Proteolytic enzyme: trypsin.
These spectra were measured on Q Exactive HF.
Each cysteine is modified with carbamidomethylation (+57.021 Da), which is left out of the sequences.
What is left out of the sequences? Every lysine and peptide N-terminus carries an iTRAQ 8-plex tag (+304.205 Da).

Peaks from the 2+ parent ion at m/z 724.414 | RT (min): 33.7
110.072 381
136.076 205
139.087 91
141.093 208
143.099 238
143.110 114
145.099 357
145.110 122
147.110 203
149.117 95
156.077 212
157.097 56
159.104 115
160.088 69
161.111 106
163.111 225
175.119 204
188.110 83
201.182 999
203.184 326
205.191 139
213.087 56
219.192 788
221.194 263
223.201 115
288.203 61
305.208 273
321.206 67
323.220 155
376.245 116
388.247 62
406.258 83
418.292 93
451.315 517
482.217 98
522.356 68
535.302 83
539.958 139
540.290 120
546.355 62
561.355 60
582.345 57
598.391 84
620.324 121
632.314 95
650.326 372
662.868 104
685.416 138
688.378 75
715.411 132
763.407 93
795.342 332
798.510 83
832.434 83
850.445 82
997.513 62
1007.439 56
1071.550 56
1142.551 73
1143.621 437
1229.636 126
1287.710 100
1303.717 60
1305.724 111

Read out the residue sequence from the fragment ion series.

The precursor is at m/z 724.414, its charge is 2+, and its neutral mass is 1446.813 Da.

Beginning at water plus a proton (19.018), read the y ions from the C-terminus:
y1 451.315: +432.297 = K(+304.21)
y2 598.391: +147.076 = F
y3 685.416: +87.025 = S
y4 798.510: +113.094 = L/I
Gap from the last y ion to MH+: 649.31 = a gap, not read here

From the N-terminus, the b series, with one proton (1.007) as its origin:
b1 406.258: +405.251 = T with the terminal +304.21
b2 535.302: +129.044 = E
b3 650.326: +115.024 = D
b4 763.407: +113.081 = L/I
b5 850.445: +87.038 = S
b6 997.513: +147.068 = F
What remains between the final b ion and the whole peptide (MH+, less water)? 432.30 = K(+304.21)

Match = TEDISFK, mass (calc.) = 1446.818 Da. The masses do not tell L from I, so that choice is not read from the ladders.

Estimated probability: 99%
Peaks accounted for: 451.32 [y1], 598.39 [y2], 685.42 [y3], 798.51 [y4], 406.26 [b1], 535.30 [b2], 650.33 [b3], 763.41 [b4], 850.45 [b5], 997.51 [b6], 632.31 [b3-H2O], 832.43 [b5-H2O], 715.41 [precursor-H2O²⁺]